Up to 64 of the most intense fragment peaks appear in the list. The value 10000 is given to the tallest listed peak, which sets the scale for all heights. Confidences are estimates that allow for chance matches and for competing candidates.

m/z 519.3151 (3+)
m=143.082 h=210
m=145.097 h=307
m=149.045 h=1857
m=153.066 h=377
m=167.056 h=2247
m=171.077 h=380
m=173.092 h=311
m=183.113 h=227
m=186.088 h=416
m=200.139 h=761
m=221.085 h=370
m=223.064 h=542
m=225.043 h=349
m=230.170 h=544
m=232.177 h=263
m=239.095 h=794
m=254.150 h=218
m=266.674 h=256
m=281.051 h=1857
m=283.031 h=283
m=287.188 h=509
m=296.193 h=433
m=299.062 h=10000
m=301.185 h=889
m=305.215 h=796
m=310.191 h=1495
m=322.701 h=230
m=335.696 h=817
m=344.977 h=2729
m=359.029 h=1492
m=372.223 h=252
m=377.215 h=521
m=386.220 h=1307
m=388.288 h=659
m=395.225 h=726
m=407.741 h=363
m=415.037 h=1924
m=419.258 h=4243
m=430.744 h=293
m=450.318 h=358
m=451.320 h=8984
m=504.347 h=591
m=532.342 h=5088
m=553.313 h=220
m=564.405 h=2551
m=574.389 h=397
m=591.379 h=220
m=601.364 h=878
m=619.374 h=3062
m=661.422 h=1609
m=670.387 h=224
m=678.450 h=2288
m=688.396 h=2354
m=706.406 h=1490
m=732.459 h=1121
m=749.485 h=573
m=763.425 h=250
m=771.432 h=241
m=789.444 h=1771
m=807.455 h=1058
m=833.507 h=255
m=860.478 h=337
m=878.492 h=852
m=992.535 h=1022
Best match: [+304.2071]-NLSSTANLK[+304.2071]
Chance of being right: 0.99
Other possibilities: none close
Modifications: a TMTpro tag on the N-terminus and a TMTpro tag on K9
Monoisotopic mass: 1554.9227 Da
Bond coverage: 8 of 8
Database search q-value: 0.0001
Protein match: Titin (Ttn, A2ASS6)
Protein positions: 13438-13446
Precursor neutral mass: 1554.923 Da
Residues whose order the peaks leave open: none
Peak assignments: TA-CO internal = 145.097; TA internal = 173.092; AN internal = 186.088; cleaved tag = 305.215; b1 = 419.258; y1 = 451.320; a2 = 504.347; b2 = 532.342; y2 = 564.405; a3 = 591.379; b3-H2O = 601.364; b3 = 619.374; y3-NH3 = 661.422; y3 = 678.450; b4-H2O = 688.396; b4 = 706.406; y4-NH3 = 732.459; y4 = 749.485; b5-H2O = 789.444; b5 = 807.455; y5-NH3 = 833.507; b6-H2O = 860.478; b6 = 878.492; b7 = 992.535

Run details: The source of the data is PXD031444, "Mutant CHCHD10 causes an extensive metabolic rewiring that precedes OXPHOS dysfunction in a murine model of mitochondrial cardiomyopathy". Origin (species): Mus musculus. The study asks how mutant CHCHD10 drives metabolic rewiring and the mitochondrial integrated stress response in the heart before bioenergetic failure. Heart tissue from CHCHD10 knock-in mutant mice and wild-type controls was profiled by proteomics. Sample details: material: heart. The protease here was trypsin. These are HCD spectra acquired on Orbitrap Fusion Lumos.